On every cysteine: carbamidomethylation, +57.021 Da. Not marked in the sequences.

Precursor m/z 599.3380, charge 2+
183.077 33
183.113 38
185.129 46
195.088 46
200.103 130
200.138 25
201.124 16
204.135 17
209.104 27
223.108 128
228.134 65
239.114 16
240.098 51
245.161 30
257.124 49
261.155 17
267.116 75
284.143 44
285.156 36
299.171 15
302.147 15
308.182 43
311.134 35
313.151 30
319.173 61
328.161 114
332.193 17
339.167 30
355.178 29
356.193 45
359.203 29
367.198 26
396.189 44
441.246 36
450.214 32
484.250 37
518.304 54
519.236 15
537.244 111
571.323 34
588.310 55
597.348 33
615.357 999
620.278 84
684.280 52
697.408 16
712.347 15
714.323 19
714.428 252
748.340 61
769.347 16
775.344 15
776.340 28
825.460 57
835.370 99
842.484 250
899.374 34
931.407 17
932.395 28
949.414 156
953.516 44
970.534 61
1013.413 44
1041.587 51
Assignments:
518.304 y(5)
615.357 y(6) +P
308.182 y(6)^2
714.428 y(7) +V
842.484 y(8) +Q
970.534 y(9) +Q
1041.587 y(10) +A
228.134 b(3) +GVA
356.193 b(4) +Q
484.250 b(5) +Q
597.348 y(6)-18
825.460 y(8)-17
953.516 y(9)-17
339.167 b(4)-17
200.138 a(3)
200.103 internal-AQ
257.124 internal-QQ
313.151 internal-PGSA
328.161 internal-AQQ
441.246 internal-PGSAK
Candidate peptides:
1) GVAQQVPGSAKR | almost certain
PTMs: none | Error: -0.9 ppm | Intensity explained: 57% | Cleavages seen: 6 of 11 | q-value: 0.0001 | Protein: Centrosomal protein of 97 kDa (LMXM_29_3640, E9B1D8) | Residues: 367-378
Likely interfering peptide: AINSQMSM(+15.99)SGR/2 at m/z 599.27, with b(2) 185.129, b(3) 299.171, y(3) 319.173, y(6) 684.280, y(8) 899.374, y(9) 1013.413

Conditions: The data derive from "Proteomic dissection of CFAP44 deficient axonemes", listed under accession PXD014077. Sample source (organism): Leishmania mexicana MHOM/GT/2001/U1103. Recorded for this sample: strain: MHOM/GT/2001/U1103 Cas9 T7; material: flagellar skeletons (axonemes) of promastigotes; genotype: parental (Cas9 T7); extract: detergent- and salt-insoluble flagellar skeleton fraction. Proteolysis was carried out with trypsin. MS2 spectra: HCD, acquired on Q Exactive.